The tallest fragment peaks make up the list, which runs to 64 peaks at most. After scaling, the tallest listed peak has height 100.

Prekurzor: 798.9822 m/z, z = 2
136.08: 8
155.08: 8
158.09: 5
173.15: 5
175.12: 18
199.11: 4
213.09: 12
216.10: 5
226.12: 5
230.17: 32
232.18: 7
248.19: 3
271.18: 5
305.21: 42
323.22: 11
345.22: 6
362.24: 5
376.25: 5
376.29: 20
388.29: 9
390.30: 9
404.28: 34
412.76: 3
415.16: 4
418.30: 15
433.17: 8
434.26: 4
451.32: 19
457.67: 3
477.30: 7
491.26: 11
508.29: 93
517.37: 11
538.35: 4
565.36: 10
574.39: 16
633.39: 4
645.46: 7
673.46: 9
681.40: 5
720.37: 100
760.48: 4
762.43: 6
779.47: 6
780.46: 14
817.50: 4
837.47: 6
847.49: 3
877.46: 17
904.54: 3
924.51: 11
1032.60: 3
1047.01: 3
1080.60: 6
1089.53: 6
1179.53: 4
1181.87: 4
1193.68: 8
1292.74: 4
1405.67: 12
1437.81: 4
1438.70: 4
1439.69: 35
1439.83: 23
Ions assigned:
- 451.32: y_1
- 565.36: y_2
- 837.47: y_5
- 924.51: y_6
- 1080.60: y_8
- 1193.68: y_9
- 404.28: b_1
- 517.37: b_2
- 574.39: b_3
- 673.46: b_4
- 760.48: b_5
- 817.50: b_6
- 904.54: b_7
- 1032.60: b_8
- 376.29: a_1
- 645.46: a_4
- 305.21: tag ion
Match: [+304.2071]-VLGVSGSQNK[+304.2071]
P(correct): 99%
Runners-up: -
Mods: a TMTpro tag on the N-terminus and a TMTpro tag on K10
Elemental formula: C57[13C]14H123N15[15N]4O21
Calculated mass: 1595.9492 Da
Precursor error: +0.4 ppm
Matched intensity: 27%
Cleavages seen: 9 of 9
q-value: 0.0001
Source protein: Cytosolic phospholipase A2 (Pla2g4a, P47713)
Protein positions: 404-413
Protein's organism: Mus musculus
Measured neutral mass: 1595.950 Da

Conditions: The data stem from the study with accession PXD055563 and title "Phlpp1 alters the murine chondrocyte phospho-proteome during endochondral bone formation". The sample comes from Mus musculus. The sample: material: chondrocytes; extract: total protein (unenriched); fraction: 04. The protein sample was treated with trypsin for digestion. Note that the instrument was Orbitrap Fusion Lumos.